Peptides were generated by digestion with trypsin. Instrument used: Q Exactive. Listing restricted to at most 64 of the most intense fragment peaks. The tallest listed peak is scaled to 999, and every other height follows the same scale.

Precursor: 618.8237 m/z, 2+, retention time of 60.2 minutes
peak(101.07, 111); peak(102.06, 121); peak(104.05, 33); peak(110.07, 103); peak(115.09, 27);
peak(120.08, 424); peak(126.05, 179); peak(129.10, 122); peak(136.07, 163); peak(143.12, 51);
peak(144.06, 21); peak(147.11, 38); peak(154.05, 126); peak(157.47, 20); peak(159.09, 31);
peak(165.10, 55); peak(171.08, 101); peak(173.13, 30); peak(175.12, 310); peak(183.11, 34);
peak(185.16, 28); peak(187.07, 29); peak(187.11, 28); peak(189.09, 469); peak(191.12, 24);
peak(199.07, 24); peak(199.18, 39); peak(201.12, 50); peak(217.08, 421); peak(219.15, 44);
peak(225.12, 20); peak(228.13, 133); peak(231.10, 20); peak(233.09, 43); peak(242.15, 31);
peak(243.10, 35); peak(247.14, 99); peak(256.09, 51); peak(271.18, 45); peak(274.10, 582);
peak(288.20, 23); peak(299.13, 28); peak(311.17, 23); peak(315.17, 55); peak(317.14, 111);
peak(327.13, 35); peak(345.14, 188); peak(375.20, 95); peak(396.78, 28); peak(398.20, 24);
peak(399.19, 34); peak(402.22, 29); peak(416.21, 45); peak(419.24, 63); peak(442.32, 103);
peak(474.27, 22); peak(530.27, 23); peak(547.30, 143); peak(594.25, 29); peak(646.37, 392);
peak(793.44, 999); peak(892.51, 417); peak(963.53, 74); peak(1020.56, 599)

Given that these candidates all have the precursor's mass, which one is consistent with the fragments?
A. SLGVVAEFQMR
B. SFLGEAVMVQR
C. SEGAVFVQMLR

C, namely SEGAVFVQMLR. Count of matched b and y ions: 2 for A, 1 for B and 12 for C.

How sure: near certain, 99%
Peak identities: 101.07: immonium Q, 102.06: immonium E, 104.05: immonium M, 120.08: immonium F, 175.12: y1, 187.07: int(EG), 189.09: a2, 199.07: b2-H2O, 217.08: b2, 219.15: int(VF-CO), 228.13: int(VQ), 247.14: int(VF), 256.09: b3-H2O, 271.18: y2-NH3, 274.10: b3, 288.20: y2, 315.17: y5-NH3^2, 317.14: a4, 327.13: b4-H2O, 345.14: b4, 375.20: int(FVQ), 402.22: y3-NH3, 419.24: y3, 474.27: int(VFVQ), 547.30: y4, 646.37: y5, 793.44: y6, 892.51: y7, 963.53: y8, 1020.56: y9